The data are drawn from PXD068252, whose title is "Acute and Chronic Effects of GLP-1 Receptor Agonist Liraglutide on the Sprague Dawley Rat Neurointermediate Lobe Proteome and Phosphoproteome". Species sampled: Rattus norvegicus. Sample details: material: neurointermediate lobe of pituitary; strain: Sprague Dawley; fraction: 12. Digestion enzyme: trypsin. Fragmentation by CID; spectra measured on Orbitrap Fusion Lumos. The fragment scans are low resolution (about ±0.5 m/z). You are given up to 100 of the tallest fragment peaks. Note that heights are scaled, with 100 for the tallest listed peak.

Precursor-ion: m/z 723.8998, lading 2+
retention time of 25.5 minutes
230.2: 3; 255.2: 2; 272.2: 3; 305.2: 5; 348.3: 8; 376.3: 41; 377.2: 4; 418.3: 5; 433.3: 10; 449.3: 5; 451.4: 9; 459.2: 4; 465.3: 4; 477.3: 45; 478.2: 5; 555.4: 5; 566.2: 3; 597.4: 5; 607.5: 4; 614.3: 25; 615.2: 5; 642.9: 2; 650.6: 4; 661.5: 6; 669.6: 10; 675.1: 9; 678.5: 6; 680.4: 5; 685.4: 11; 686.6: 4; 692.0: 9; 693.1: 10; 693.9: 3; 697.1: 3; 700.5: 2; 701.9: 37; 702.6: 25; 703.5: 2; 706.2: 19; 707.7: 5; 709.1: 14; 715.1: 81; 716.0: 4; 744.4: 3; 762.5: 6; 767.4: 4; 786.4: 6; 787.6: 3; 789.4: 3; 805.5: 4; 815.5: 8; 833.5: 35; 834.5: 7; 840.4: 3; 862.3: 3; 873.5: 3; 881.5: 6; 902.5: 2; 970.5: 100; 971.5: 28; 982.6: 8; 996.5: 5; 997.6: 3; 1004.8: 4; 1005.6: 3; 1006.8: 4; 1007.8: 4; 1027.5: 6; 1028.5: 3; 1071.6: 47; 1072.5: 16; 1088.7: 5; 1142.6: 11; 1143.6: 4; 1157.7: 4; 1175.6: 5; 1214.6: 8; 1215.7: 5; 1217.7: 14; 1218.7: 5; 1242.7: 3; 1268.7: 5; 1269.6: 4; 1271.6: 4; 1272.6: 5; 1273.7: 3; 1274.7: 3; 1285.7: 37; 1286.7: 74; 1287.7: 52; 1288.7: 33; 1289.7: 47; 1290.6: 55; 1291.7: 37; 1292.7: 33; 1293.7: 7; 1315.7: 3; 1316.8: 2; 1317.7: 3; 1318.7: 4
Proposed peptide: (tmtpro)-ATPSTAPGTSPR
Assignment confidence: firm
Mods: a TMTpro tag on the N-terminus
Error: +3.6 ppm
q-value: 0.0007
Observed mass: 1445.785 Da
Labelled peaks: 970.5 (y10), 715.1 (prec-H2O^2+), 1071.6 (y11), 477.3 (b2), 376.3 (b1), 833.5 (b6), 971.5 (y10 isotope), 614.3 (y6), 1072.5 (y11 isotope), 685.4 (y7), 348.3 (a1), 815.5 (b6-H2O), 834.5 (b6 isotope), 786.4 (y8), 762.5 (b5), 661.5 (b4), 449.3 (a2), 1088.7 (b9), 615.2 (y6 isotope), 478.2 (b2 isotope), 1175.6 (b10), 597.4 (y6-NH3), 1272.6 (b11), 459.2 (b2-H2O), 1157.7 (b10-H2O), 377.2 (b1 isotope), 805.5 (a6), 744.4 (b5-H2O), 873.5 (y9), 1273.7 (b11 isotope), 272.2 (y2), 787.6 (y8 isotope), 255.2 (y2-NH3), 902.5 (a7)